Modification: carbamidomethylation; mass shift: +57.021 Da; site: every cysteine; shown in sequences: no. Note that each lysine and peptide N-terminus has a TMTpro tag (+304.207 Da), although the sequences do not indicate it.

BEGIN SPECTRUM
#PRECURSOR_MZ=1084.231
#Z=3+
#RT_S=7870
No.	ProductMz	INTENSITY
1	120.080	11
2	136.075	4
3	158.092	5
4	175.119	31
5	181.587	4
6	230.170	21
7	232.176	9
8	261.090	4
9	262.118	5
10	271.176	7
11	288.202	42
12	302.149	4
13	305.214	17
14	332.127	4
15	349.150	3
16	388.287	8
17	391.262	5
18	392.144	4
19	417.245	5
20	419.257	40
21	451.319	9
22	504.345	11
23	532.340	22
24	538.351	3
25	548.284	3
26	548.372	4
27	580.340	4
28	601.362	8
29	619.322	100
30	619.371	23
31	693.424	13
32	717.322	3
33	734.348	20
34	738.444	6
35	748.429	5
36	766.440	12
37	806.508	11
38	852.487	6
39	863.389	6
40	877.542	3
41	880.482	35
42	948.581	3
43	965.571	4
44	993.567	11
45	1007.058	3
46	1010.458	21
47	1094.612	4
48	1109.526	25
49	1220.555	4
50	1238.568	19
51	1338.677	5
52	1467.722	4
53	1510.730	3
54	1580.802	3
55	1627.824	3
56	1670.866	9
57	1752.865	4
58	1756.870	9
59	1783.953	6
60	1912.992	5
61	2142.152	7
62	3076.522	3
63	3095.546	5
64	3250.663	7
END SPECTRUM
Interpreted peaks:
m/z 175.119: y1 +R
m/z 288.202: y2 +I
m/z 417.245: y3 +E
m/z 548.284: y4 +M
m/z 619.322: y5 +A
m/z 734.348: y6 +D
m/z 863.389: y7 +E
m/z 1010.458: y8 +F
m/z 1109.526: y9 +V
m/z 1238.568: y10 +E
m/z 1670.866: y11 +K
m/z 1783.953: y12 +L
m/z 1912.992: y13 +E
m/z 419.257: b1 +N
m/z 532.340: b2 +L
m/z 619.371: b3 +S
m/z 766.440: b4 +F
m/z 880.482: b5 +N
m/z 993.567: b6 +I
m/z 1094.612: b7 +T
m/z 1338.677: b9 +ED
m/z 1467.722: b10 +E
m/z 1580.802: b11 +L
m/z 1007.058: b12++ +K
m/z 2142.152: b13 +E
m/z 158.092: y1-NH3
m/z 271.176: y2-NH3
m/z 717.322: y6-NH3
m/z 1220.555: y10-H2O
m/z 601.362: b3-H2O
m/z 748.429: b4-H2O
m/z 391.262: a1
m/z 504.345: a2
m/z 738.444: a4
m/z 852.487: a5
m/z 965.571: a6
m/z 3250.663: parent
m/z 261.090: int(ME)
m/z 262.118: int(FN)
m/z 332.127: int(AME)
m/z 349.150: int(SFN)
m/z 392.144: int(FED)
m/z 120.080: imm F
m/z 305.214: cleaved tag
Rank 1: NLSFNITEDELKEVFEDAMEIR
Estimated confidence: very strong
Elemental formula: C131[13C]14H230N30[15N]4O47S
Calculated monoisotopic mass: 3249.6724 Da
Intensity explained: 82%
Backbone bonds with an ion: 20 of 21
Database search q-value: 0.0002
Protein match: Nucleolin (Ncl, P09405)
Neutral mass: 3249.671 Da
Order not fixed by the main ion series: E8-D9
Likely interfering peptide: QFLLAAEAIDDIPFGITSNSGVFSK [z=3] - y1 451.319, y2 538.351, b2 580.340, b3 693.424, b4 806.508, b5 877.542, b6 948.581

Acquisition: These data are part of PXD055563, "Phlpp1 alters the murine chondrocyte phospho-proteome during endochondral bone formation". Taxonomy: Mus musculus. Conditions of this sample: material: chondrocytes; extract: total protein (unenriched); fraction: 01. Cleavage enzyme: trypsin. MS/MS acquired on Orbitrap Fusion Lumos.